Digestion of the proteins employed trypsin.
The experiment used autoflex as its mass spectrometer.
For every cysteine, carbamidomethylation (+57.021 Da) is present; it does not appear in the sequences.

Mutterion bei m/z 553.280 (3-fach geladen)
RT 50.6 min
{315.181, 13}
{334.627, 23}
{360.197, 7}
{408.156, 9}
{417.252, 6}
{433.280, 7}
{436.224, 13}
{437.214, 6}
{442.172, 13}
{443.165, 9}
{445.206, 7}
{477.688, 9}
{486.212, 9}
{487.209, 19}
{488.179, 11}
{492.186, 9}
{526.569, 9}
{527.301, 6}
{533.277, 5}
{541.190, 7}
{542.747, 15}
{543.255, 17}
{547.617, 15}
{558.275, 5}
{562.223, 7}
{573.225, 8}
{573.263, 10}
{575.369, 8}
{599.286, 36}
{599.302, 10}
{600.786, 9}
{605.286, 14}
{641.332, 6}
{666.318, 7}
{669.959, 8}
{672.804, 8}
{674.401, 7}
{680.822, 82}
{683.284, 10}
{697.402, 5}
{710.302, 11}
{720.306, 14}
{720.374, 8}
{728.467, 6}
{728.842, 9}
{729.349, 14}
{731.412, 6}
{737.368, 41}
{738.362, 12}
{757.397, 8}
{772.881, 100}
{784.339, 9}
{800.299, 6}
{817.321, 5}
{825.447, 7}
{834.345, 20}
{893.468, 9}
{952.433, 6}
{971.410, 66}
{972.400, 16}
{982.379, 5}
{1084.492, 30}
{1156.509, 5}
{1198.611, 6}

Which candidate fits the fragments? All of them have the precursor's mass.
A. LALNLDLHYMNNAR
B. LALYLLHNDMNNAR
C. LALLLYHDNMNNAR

B.

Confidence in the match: secure
Peak assignments: 360.197 y3, 605.286 y5, 720.306 y6, 834.345 y7, 971.410 y8, 486.212 y8++, 1084.492 y9, 542.747 y9++, 599.286 y10++, 680.822 y11++, 737.368 y12++, 772.881 y13++, 817.321 y7-NH3, 477.688 y8-NH3++, 728.842 y12-NH3++, 547.617 precursor-NH3+++, 729.349 y12-NH3++ M+1